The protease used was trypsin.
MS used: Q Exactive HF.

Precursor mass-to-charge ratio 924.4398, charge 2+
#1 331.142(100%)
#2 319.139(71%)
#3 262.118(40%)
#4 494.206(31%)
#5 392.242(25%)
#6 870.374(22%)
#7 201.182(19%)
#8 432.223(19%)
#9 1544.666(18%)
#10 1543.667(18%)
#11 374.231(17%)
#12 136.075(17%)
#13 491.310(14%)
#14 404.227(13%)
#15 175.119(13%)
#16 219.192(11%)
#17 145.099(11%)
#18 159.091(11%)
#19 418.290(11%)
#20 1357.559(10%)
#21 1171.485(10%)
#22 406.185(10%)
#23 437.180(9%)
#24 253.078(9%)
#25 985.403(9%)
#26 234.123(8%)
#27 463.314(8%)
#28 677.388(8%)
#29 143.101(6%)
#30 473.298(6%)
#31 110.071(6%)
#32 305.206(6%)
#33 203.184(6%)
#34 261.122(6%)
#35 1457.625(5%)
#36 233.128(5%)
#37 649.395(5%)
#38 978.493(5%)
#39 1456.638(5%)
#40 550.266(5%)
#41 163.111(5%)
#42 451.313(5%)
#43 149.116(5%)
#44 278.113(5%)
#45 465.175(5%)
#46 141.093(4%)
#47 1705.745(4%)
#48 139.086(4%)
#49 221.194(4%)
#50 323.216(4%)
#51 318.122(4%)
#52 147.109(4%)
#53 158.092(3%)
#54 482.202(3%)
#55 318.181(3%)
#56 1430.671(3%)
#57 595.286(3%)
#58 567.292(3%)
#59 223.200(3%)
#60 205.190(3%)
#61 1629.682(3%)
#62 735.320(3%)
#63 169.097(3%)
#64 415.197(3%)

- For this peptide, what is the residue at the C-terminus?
  R = arginine.

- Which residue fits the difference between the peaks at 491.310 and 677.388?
  A residue mass of 186.079, that of tryptophan (W), matches the observed gap of 186.078.

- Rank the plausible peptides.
  [+304.2054]-SVWWDTFSEAC[+57.0215]R
Reliability: 99%

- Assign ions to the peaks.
    392.242 b1
  870.374 y7
  491.310 b2
  175.119 y1
  159.091 imm. W
  1357.559 y10
  1171.485 y9
  406.185 y3
  985.403 y8
  463.314 a2
  677.388 b3
  473.298 b2-H2O
  649.395 a3
  978.493 b5
  1456.638 y11
  318.122 y2-NH3
  158.092 y1-NH3

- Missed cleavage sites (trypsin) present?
  No site was missed.

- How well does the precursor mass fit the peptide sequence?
  Against the calculated m/z of 924.4380, the error is +1.9 ppm.

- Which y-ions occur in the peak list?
  y1, y3, y7, y8, y9, y10 and y11.